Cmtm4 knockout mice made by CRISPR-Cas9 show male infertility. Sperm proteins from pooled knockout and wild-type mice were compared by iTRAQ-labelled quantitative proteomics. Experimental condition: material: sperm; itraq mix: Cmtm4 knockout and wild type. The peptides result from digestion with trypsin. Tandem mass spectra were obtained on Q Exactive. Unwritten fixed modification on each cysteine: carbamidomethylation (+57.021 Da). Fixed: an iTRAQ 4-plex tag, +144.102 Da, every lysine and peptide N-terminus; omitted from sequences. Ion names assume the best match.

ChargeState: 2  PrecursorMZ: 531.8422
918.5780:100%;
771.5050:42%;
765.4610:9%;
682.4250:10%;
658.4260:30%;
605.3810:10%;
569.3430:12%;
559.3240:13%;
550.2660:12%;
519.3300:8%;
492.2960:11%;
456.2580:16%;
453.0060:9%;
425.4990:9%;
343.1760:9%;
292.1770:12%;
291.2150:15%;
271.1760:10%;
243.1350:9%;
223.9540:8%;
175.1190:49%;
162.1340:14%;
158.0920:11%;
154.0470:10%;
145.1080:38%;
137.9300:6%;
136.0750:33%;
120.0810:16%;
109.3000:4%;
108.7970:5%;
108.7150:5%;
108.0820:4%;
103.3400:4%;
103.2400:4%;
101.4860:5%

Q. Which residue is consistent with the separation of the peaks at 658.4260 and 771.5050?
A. The gap is 113.0790, which matches leucine or isoleucine (L/I), residue mass 113.0841.

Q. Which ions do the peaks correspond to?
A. 175.1190 is y1, 658.4260 is y6, 771.5050 is y7, 292.1770 is b1, 492.2960 is b3, 605.3810 is b4, 158.0920 is y1-NH3, 271.1760 is y2-NH3, 120.0810 is imm. F, 145.1080 is tag ion

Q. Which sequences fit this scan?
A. FLSLLGLR - 0.98

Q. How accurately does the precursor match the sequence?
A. The theoretical m/z is 531.8432, which gives an error of -1.9 ppm.

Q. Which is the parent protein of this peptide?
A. EF-hand calcium-binding domain-containing protein 6 (Efcab6, Q6P1E8), residues 807 to 814.